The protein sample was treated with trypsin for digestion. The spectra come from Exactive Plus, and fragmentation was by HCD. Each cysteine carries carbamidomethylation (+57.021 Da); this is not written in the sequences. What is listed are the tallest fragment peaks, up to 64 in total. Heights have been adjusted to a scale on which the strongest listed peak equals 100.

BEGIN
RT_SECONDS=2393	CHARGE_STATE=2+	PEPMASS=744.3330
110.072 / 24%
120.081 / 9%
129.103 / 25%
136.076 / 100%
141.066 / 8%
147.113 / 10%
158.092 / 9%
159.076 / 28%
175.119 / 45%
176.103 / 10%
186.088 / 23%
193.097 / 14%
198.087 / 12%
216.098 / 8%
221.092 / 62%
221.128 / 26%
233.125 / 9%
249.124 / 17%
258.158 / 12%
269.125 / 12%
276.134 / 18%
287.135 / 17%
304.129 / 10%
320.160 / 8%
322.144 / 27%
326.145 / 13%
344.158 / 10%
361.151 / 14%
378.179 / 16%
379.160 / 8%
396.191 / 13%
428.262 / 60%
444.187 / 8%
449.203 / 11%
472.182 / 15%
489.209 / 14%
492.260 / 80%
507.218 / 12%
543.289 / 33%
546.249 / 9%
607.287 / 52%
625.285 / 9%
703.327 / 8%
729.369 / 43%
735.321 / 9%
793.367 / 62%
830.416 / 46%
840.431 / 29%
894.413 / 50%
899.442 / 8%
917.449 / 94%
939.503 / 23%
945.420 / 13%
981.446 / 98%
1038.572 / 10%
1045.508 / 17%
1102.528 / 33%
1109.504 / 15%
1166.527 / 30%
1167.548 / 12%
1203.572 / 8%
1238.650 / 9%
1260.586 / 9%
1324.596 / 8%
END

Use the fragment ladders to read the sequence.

The precursor ion at m/z 744.3330 carries charge 2+, so its neutral mass is 1486.651 Da.

y ions in order from the C-terminus, measured from water plus a proton (19.018):
y1 175.119: +156.101 = R
y? 492.260: +317.141 = residues left unassigned
y? 607.287: +115.027 = D
y? 793.367: +186.080 = W
y? 894.413: +101.046 = T
y? 981.446: +87.033 = S
y? 1109.504: +128.058 = Q
y? 1324.596: +215.092 = a gap that may be N + T, or Q + S (this step gives no order)
The whole peptide (MH+) lies 163.06 above the last y ion, matching Y

For the b series, read from the N-terminus and start from a proton (1.007):
b2 221.092: +220.085 = a gap that may be G + Y (this step gives no order)
b4 379.160: +158.068 = a gap that may be A + S, or G + T (this step gives no order)
b5 507.218: +128.058 = Q

Across the two ladders, b 221.092 to the complement of y 1324.596: 57.02 = G

So far the sequence reads YG[158.068 Da]QSTWD[317.141 Da]R, with masses in place of the unread parts.

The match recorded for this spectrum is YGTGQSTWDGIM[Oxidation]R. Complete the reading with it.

- TG: calculated 158.069, observed 158.068
- GIM[Oxidation]: calculated 317.141, observed 317.141
Peptide mass: 1486.651 Da (calculated).

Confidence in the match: 0.99
Peak identities:
| m/z | ion |
|---|---|
| 136.076 | imm(Y) |
| 141.066 | int. GT-H2O |
| 158.092 | y(1)-NH3 |
| 159.076 | int. GT |
| 175.119 | y(1) |
| 186.088 | int. GQ |
| 193.097 | a(2) |
| 198.087 | int. QS-H2O |
| 216.098 | int. QS |
| 221.092 | b(2) |
| 258.158 | y(2)-CH4SO |
| 269.125 | int. TGQ-H2O |
| 287.135 | int. TGQ |
| 304.129 | b(3)-H2O |
| 344.158 | int. GTGQ |
| 361.151 | b(4)-H2O |
| 379.160 | b(4) |
| 428.262 | y(4)-CH4SO |
| 489.209 | b(5)-H2O |
| 492.260 | y(4) |
| 507.218 | b(5) |
| 543.289 | y(5)-CH4SO |
| 546.249 | y(9)-H2O++ |
| 607.287 | y(5) |
| 625.285 | y(11)-H2O++ |
| 729.369 | y(6)-CH4SO |
| 735.321 | prec-H2O++ |
| 793.367 | y(6) |
| 830.416 | y(7)-CH4SO |
| 894.413 | y(7) |
| 917.449 | y(8)-CH4SO |
| 981.446 | y(8) |
| 1045.508 | y(9)-CH4SO |
| 1102.528 | y(10)-CH4SO |
| 1109.504 | y(9) |
| 1203.572 | y(11)-CH4SO |
| 1324.596 | y(12) |